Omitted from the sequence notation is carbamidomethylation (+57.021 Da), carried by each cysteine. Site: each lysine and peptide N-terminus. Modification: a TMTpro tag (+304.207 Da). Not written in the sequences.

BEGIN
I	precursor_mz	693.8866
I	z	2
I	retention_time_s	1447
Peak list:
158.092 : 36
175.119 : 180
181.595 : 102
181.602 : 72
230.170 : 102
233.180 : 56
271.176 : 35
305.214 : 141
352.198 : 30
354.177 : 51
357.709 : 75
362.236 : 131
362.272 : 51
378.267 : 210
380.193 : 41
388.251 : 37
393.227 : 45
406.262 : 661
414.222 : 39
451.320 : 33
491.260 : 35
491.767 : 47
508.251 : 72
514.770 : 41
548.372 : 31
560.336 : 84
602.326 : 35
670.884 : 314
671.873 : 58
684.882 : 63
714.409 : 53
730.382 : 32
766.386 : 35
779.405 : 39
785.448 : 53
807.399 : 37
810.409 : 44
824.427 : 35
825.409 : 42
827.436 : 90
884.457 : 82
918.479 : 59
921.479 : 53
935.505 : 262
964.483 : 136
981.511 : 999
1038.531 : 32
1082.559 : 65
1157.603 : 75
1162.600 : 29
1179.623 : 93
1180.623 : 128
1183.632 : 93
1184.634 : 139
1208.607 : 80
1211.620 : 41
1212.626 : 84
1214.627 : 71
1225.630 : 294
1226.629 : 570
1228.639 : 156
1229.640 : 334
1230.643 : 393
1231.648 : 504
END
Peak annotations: 158.092 [y1-NH3+], 175.119 [y1+], 271.176 [y2-NH3+], 305.214 [tag ion], 354.177 [int(PGAQ)], 378.267 [a1+], 380.193 [int(PGPGA)], 406.262 [b1+], 414.222 [y8++], 491.260 [y10++], 508.251 [int(PGPGAQ)], 560.336 [b3+], 602.326 [y5+], 684.882 [prec-H2O++], 714.409 [b5+], 730.382 [y7+], 785.448 [b6+], 810.409 [y8-NH3+], 827.436 [y8+], 884.457 [y9+], 964.483 [y10-NH3+], 981.511 [y10+]
Call: TPGPGAQS[+27.9949]ALR
Match probability: 85%
Molecular formula: C53[13C]7H100N16[15N]2O19; Calculated mass: 1385.7588 Da; Error: -0.1 ppm; Bond coverage: 7 of 10; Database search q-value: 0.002; Measured neutral mass: 1385.759 Da

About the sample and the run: organism=Mus musculus. Recorded for this sample: material: liver; mixed channels: liver from 8 mouse strains (129S1/SvImJ, A/J, C57BL/6J, CAST/EiJ, NOD/ShiLtJ, NZO/HlLtJ, PWK/PhJ, WSB/EiJ). Enzyme used for proteolysis: trypsin. The spectra come from Orbitrap Eclipse, and fragmentation was by HCD.